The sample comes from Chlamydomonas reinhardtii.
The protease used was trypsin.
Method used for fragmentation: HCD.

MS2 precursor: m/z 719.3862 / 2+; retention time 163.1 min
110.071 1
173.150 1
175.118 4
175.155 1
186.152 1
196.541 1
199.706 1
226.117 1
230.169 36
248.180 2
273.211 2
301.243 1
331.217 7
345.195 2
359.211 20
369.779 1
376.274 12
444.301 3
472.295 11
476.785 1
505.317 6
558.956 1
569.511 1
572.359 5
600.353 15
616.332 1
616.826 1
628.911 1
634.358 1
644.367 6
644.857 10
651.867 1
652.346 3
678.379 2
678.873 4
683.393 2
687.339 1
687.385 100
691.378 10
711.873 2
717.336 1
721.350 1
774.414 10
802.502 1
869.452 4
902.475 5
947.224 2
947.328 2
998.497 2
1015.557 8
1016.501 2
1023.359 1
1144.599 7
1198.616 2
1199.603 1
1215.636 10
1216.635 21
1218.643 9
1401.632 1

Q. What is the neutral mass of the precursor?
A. From (m/z − 1.00728) × 2 we get 1436.758 Da.

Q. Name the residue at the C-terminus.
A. It is lysine (K).

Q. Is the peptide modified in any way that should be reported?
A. Yes, namely a TMT 6/10/11-plex tag on the N-terminus, oxidation on M4 and a TMT 6/10/11-plex tag on K8.

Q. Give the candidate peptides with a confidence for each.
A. [TMT6plex]-ELQM[Oxidation]GEEK[TMT6plex] (almost certain, 99%)

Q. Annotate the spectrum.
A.
y1: 376.27
y2: 505.32
y3: 634.36
y4: 691.38
b1: 359.21
b2: 472.30
b3: 600.35
y5-CH4SO: 774.41
y6-CH4SO: 902.48
y7-CH4SO: 1015.56
b4-CH4SO: 683.39
b6-CH4SO: 869.45
b7-CH4SO: 998.50
a1: 331.22
a2: 444.30
a3: 572.36
prec-CH4SO(2+): 687.39
tag ion: 230.17

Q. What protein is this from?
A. Glycine--tRNA ligase (CHLRE_05g233800v5, A0A2K3DRT1), residues 337 to 344.

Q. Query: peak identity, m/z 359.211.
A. That peak, m/z 359.211, is b1: the first residue (E), charge 1+.

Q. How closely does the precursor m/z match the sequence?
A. The computed m/z is 719.3866; the error is therefore -0.6 ppm.